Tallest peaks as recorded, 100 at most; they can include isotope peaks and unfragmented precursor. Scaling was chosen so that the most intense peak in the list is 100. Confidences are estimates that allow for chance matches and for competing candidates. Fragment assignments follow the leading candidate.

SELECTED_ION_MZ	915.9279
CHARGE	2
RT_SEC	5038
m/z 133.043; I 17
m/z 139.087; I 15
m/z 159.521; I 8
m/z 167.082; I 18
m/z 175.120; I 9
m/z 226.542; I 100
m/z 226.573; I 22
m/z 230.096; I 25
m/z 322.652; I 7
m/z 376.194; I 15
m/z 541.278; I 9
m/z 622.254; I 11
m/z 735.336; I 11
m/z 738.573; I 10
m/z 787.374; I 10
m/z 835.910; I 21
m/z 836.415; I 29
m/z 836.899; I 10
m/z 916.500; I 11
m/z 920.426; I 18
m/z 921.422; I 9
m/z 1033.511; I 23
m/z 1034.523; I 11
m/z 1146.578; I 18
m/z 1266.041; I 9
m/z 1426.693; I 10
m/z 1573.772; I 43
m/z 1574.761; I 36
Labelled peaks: 175.120 y1+ | 376.194 y3+ | 622.254 y5+ | 735.336 y6+ | 920.426 y8+ | 1033.511 y9+ | 1146.578 y10+ | 1573.772 y14+ | 787.374 y14++ | 835.910 y15++ | 133.043 a1+ | 230.096 a2+ | 836.415 y15++ isotope | 921.422 y8+ isotope | 1034.523 y9+ isotope
Sequence: C(+57.02)PPSDQLLNALMDNSR (confident, 99%)
Modified residues: carbamidomethylation on C1
Molecular formula: C74H123N23O27S2
Theoretical neutral mass: 1829.8400 Da
Error: +0.7 ppm
Explained intensity: 51%
Bonds covered: 9 of 15
Stretches of unproven order: P3-Q6, N9-A10, M12-D13, N14-S15

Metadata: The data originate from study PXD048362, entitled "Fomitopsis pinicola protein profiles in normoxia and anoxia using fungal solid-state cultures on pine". Sample source (organism): Fomitopsis pinicola. Protease used: trypsin. Note that the instrument was Orbitrap Exploris 480.